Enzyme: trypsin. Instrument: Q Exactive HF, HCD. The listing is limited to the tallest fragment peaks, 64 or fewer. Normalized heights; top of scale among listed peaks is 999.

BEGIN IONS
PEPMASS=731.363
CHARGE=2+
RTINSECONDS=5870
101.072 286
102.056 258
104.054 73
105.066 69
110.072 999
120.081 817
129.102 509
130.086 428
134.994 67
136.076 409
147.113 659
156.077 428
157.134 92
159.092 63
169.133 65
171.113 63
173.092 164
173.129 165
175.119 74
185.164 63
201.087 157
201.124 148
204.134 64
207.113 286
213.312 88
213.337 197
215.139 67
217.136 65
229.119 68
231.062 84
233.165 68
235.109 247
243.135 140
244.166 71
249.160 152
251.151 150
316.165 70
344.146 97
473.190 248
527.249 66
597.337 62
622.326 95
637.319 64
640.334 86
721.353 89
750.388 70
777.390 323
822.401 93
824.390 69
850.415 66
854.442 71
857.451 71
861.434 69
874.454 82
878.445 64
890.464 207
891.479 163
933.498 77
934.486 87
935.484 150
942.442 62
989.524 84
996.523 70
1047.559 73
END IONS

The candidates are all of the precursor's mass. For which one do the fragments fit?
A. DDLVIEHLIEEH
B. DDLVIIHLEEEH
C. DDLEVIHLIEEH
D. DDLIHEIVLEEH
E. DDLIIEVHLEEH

C fits best. Matching b and y ions: 8 for A, 3 for B, 10 for C, 5 for D and 5 for E.

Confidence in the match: high
Explained peaks:
102.056,imm. E
110.072,imm. H
156.077,y1
231.062,b2
344.146,b3
473.190,b4
527.249,y4
622.326,y5-H2O
640.334,y5
777.390,y6
822.401,b7
890.464,y7
935.484,b8